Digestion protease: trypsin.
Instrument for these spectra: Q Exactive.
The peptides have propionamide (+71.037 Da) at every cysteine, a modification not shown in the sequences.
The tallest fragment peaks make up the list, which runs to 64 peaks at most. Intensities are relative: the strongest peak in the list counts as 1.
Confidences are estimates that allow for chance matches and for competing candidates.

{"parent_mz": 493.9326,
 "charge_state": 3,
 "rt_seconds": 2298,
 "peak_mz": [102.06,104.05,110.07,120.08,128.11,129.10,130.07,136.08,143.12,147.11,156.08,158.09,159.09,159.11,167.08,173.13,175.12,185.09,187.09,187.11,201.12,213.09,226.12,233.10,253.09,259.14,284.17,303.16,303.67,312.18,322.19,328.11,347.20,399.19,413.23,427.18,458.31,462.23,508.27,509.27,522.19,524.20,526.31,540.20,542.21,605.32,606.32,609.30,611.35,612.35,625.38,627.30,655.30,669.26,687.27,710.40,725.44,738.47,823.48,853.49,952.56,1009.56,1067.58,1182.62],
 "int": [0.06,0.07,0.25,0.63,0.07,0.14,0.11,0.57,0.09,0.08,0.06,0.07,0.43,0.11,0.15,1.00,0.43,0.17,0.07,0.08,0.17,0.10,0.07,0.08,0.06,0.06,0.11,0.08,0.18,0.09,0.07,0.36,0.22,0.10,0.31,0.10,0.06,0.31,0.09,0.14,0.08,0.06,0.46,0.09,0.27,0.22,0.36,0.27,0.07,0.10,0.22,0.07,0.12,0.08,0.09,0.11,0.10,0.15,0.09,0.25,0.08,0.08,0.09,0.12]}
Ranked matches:
#1 SLPDDVDLVITHR [0.99]
Modified residues: none | Elemental formula: C64H106N18O22 | Theoretical neutral mass: 1478.7729 Da | Bond coverage: 10 of 12 | Cleavage: one end was not made by the enzyme | Order not shown by the fragments: S1-L2
Annotation:
110.07  Imm-H
158.09  y1-NH3
173.13  a2
175.12  y1
201.12  b2
312.18  y2
328.11  int(PDD)
413.23  y3
427.18  int(PDDV)
526.31  y4
542.21  int(PDDVD)
625.38  y5
627.30  b6
655.30  int(PDDVDL)
738.47  y6
853.49  y7
952.56  y8
1182.62  y10